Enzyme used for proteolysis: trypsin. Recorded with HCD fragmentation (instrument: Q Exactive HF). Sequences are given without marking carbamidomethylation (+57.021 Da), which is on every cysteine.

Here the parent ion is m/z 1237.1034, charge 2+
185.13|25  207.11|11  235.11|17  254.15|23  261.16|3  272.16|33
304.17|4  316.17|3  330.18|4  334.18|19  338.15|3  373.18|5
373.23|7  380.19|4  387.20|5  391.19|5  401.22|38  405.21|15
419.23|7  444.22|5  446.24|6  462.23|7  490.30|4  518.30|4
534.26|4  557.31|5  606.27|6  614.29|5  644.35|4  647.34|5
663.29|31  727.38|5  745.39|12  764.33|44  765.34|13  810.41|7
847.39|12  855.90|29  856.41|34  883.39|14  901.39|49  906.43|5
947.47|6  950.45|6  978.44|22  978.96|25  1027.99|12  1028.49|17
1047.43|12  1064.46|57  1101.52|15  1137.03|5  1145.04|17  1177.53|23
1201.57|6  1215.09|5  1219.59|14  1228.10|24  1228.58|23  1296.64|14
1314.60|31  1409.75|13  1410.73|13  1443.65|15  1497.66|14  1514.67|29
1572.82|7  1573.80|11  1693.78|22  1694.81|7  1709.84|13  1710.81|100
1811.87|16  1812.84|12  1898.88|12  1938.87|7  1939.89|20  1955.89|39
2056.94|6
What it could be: none found